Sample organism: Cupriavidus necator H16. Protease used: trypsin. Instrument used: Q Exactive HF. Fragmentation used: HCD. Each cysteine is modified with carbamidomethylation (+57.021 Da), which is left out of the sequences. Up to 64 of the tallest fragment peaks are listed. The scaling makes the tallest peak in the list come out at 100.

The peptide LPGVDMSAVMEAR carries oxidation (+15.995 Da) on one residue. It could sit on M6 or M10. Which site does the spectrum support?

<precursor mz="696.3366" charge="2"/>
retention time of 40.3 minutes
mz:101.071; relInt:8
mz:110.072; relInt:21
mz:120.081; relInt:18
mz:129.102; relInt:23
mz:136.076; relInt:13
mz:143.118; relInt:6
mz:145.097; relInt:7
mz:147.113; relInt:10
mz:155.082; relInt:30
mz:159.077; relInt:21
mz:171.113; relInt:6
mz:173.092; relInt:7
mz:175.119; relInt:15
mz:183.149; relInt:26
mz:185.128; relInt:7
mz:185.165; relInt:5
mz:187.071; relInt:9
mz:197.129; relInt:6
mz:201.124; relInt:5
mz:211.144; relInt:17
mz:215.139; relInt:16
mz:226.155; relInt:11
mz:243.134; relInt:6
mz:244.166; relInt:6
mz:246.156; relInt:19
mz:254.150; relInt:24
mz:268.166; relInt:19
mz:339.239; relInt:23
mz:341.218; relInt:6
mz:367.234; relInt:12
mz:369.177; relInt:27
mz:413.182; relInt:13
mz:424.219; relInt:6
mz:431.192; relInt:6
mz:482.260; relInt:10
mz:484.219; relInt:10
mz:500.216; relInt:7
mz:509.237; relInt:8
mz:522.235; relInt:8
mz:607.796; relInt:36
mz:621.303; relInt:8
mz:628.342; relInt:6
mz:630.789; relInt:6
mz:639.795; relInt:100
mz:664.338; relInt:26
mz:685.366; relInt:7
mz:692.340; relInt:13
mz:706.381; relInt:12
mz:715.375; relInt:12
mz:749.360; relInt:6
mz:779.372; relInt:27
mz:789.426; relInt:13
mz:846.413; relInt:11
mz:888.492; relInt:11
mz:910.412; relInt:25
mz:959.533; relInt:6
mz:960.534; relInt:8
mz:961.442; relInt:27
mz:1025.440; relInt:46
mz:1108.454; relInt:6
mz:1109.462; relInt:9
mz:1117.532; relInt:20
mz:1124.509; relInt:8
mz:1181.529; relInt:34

The modification sits at M10, so the peptide is LPGVDMSAVM[Oxidation]EAR. ion(s): y5+ at 621.303, y6+ at 692.340 and y7+ at 779.372 | fits: M10 | does not fit: M6.

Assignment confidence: very high, 99%
Fragment assignments: AV-CO internal at 143.118; PG internal at 155.082; SA internal at 159.077; AV internal at 171.113; y1+ at 175.119; a2+ at 183.149; b2+ at 211.144; y2+ at 246.156; PGV internal at 254.150; b3+ at 268.166; a4+ at 339.239; b4+ at 367.234; PGVD internal at 369.177; b5+ at 482.260; PGVDM internal at 500.216; y4+ at 522.235; y12-CH4SO++ at 607.796; y5+ at 621.303; y6-CH4SO+ at 628.342; y12-H2O++ at 630.789; y12++ at 639.795; precursor-CH4SO++ at 664.338; y6+ at 692.340; y7-CH4SO+ at 715.375; y7+ at 779.372; y8-CH4SO+ at 846.413; y8+ at 910.412; y9-CH4SO+ at 961.442; y9+ at 1025.440; y11-CH4SO+ at 1117.532; y10+ at 1124.509; y11+ at 1181.529